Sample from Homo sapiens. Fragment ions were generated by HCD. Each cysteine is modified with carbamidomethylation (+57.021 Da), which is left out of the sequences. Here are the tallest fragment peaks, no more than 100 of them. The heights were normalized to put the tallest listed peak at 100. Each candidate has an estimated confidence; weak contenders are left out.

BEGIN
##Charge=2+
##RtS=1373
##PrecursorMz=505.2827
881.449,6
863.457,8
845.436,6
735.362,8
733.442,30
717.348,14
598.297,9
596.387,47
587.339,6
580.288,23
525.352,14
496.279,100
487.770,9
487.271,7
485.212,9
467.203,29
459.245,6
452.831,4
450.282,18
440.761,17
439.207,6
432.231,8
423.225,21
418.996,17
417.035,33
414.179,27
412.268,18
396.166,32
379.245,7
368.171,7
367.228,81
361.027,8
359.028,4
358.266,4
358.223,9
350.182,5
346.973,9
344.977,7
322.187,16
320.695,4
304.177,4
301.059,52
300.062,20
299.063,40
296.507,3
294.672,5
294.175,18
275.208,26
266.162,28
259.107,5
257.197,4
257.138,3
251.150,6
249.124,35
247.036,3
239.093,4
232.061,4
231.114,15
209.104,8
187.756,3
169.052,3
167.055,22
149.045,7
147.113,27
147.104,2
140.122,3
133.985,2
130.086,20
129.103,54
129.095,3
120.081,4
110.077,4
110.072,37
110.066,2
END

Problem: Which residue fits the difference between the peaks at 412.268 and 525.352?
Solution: The gap equals 113.084 and corresponds to leucine or isoleucine (L/I), which has a residue mass of 113.084.

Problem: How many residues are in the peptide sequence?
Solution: It has 8 residues.

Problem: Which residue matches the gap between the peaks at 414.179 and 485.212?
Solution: Gap 71.033: alanine (A), residue mass 71.037.

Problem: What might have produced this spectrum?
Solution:
1. EFHALHKK (0.99)

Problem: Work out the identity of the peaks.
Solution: y1+ at 147.11, y2+ at 275.21, y3+ at 412.27, y4+ at 525.35, y5+ at 596.39, y6+ at 733.44, y6++ at 367.23, y7++ at 440.76, b3+ at 414.18, b4+ at 485.21, b5+ at 598.30, b6+ at 735.36, b7+ at 863.46, b7++ at 432.23, y1-H2O+ at 129.10, y1-NH3+ at 130.09, y2-H2O+ at 257.20, b2-H2O+ at 259.11, b3-H2O+ at 396.17, b4-H2O+ at 467.20, b5-H2O+ at 580.29, b6-H2O+ at 717.35, b7-H2O+ at 845.44, b7-H2O++ at 423.23, a2+ at 249.12, p-H2O++ at 496.28, internal-HA at 209.10, internal-LH at 251.15, internal-HK at 266.16, internal-HAL at 322.19, internal-LHK at 379.25, internal-ALHK at 450.28, internal-HALH at 459.25, imm H at 110.07, imm F at 120.08

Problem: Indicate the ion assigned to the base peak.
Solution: m/z 496.279: p-H2O++, the whole peptide after loss of water.

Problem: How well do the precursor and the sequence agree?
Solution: By calculation the m/z is 505.2825, which means an error of +0.3 ppm.

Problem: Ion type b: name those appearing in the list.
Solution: b3, b4, b5, b6 and b7.

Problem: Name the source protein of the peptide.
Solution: Sorting nexin-24 (SNX24, Q9Y343), residues 41 to 48.